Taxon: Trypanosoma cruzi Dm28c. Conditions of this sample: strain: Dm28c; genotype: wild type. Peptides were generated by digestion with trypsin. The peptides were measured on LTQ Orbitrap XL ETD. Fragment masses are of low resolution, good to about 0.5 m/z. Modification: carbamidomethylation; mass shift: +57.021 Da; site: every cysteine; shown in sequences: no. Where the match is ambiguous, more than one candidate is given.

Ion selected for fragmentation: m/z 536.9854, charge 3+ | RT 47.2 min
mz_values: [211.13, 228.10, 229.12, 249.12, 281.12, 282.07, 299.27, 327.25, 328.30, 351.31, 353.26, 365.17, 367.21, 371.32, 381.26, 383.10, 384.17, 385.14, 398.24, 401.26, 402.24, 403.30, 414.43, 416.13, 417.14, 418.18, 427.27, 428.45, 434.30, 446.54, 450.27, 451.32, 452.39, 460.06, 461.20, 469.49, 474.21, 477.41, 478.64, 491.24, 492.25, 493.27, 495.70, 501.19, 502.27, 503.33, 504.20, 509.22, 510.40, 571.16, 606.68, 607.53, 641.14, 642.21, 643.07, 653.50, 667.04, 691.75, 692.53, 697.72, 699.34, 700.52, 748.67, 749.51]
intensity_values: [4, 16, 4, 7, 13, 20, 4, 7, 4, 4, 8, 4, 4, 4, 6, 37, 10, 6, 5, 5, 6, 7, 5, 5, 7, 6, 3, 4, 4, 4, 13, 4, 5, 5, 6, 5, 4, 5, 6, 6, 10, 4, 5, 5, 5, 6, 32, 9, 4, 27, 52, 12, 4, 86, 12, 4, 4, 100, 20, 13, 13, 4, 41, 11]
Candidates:
  INVAAALEKPVNLTR | 99%
Modifications: none
Formula: C71H125N21O21
Theoretical neutral mass: 1607.9359 Da
Precursor error: -0.9 ppm
Bonds covered: 9 of 14
Observed mass: 1607.934 Da
Explained peaks: y13++ = 691.75; y12++ = 642.21; y11++ = 606.68; y14++ = 748.67; b10++ = 504.20; y10++ = 571.16; b2+ = 228.10; y6+ = 699.34; y4+ = 503.33; b4+ = 398.24; y6+ isotope = 700.52; b7+ = 653.50